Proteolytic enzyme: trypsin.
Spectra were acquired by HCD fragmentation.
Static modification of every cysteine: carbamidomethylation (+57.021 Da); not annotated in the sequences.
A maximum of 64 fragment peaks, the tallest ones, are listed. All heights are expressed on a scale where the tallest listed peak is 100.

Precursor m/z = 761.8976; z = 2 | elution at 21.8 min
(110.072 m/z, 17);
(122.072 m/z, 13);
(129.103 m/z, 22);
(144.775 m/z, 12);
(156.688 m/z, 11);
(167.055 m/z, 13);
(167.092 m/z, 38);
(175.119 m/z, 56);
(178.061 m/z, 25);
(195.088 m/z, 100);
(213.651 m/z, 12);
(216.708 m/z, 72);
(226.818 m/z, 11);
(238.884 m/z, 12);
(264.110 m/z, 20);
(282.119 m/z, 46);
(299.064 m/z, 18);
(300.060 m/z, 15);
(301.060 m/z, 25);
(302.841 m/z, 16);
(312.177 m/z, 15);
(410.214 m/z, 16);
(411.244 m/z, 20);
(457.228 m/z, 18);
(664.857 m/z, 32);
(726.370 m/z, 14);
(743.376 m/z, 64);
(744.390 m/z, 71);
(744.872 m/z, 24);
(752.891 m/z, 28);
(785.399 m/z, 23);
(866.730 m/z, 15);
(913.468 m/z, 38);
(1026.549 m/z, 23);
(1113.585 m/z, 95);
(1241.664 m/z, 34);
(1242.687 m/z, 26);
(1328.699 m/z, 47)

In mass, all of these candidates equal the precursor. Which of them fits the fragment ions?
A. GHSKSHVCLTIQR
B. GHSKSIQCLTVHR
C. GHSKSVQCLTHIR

Chosen: B (GHSKSIQCLTVHR). The matched b and y ions number 9 for A, 14 for B and 9 for C.

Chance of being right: 0.99
Annotated peaks: 175.119 y1, 312.177 y2, 411.244 y3, 785.399 y6, 913.468 y7, 457.228 y7²⁺, 1026.549 y8, 1113.585 y9, 1241.664 y10, 1328.699 y11, 664.857 y11²⁺, 195.088 b2, 282.119 b3, 410.214 b4, 264.110 b3-H2O, 167.092 a2, 752.891 parent-H2O²⁺, 110.072 imm. H